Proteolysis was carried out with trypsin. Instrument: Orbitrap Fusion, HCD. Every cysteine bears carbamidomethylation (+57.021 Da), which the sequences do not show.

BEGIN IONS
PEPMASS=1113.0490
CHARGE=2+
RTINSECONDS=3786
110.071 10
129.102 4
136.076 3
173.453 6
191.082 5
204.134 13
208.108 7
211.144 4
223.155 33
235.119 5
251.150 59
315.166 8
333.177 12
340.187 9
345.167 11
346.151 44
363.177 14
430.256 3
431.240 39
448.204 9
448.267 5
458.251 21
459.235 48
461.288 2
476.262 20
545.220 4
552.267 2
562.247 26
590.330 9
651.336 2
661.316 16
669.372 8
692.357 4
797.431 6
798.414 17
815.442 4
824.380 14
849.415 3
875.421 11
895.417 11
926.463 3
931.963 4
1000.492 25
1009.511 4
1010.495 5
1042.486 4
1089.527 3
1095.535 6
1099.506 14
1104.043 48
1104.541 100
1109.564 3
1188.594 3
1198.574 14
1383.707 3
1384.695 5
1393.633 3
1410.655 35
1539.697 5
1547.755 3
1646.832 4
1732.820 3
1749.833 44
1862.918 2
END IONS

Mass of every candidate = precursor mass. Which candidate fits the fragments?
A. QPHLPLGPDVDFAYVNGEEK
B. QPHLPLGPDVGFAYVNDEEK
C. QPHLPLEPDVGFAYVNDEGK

Which one? C, QPHLPLEPDVGFAYVNDEGK. Counting the matched b and y ions gives 8 for A, 8 for B and 20 for C.

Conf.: 99%
Peak annotations:
mz,ion
110.07,H immonium
129.10,y1-H2O
136.08,Y immonium
204.13,y2
208.11,b2-H2O
211.14,LP internal
223.16,HL-CO internal
235.12,PH internal
251.15,HL internal
315.17,y3-H2O
333.18,y3
340.19,PLE internal
345.17,b3-H2O
346.15,b3-NH3
363.18,b3
448.20,y4
448.27,a4
458.25,b4-H2O
459.24,b4-NH3
461.29,HLPL internal
476.26,b4
545.22,y5-NH3
552.27,PLEPD internal
562.25,y5
651.34,PLEPDV internal
661.32,y6
669.37,b6-NH3
692.36,b13-H2O^2
797.43,b7-H2O
798.41,b7-NH3
815.44,b7
824.38,y7
875.42,y16^2
895.42,y8
931.96,y17^2
1000.49,y18^2
1009.51,b9-H2O
1010.50,b9-NH3
1042.49,y9
1099.51,y10
1104.04,p-H2O^2
1104.54,p-NH3^2
1109.56,b10-NH3
1198.57,y11
1383.71,b13-H2O
1384.70,b13-NH3
1393.63,y13-NH3
1410.66,y13
1539.70,y14
1547.76,b14-NH3
1646.83,b15-NH3
1732.82,y16-NH3
1749.83,y16
1862.92,y17